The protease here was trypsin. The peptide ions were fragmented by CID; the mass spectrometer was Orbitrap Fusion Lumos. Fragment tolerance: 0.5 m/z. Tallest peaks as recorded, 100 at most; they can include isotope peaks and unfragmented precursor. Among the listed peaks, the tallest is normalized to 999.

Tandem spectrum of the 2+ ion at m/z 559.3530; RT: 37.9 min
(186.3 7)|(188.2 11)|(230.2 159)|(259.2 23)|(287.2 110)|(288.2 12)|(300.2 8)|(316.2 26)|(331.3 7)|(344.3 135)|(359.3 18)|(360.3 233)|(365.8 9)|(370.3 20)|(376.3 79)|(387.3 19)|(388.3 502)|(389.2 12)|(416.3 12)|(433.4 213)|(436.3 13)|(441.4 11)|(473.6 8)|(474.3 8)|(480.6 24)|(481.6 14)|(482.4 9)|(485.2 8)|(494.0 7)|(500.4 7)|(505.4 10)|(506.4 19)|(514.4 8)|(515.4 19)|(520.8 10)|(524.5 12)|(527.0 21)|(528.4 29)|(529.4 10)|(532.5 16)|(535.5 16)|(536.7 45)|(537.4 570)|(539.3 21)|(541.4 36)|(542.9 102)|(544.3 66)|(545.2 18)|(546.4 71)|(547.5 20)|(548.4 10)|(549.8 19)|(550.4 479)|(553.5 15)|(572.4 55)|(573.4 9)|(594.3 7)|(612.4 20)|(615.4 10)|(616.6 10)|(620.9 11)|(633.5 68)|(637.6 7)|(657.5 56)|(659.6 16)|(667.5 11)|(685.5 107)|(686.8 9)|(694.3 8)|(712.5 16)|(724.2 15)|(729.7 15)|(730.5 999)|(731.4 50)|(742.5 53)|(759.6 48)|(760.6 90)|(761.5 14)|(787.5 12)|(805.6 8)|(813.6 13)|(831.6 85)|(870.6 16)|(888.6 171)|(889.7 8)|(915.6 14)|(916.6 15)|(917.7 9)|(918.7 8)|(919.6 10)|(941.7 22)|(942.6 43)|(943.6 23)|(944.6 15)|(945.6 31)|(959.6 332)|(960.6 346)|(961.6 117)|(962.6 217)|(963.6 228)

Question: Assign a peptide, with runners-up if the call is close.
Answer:
1. [+229.1629]-GTPSLGK[+229.1629] (0.99)

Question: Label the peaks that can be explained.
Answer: 259.2 -> a1; 287.2 -> b1; 360.3 -> a2; 370.3 -> b2-H2O; 376.3 -> y1; 388.3 -> b2; 389.2 -> b2 iso1; 433.4 -> y2; 528.4 -> y3-H2O; 529.4 -> y3-H2O iso1; 544.3 -> a4; 546.4 -> y3; 547.5 -> y3 iso1; 550.4 -> precursor-H2O++; 572.4 -> b4; 573.4 -> b4 iso1; 633.5 -> y4; 657.5 -> a5; 685.5 -> b5; 730.5 -> y5; 731.4 -> y5 iso1; 742.5 -> b6; 831.6 -> y6

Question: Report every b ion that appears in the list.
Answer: b1, b2, b4, b5 and b6.

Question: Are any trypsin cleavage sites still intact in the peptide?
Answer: No missed sites.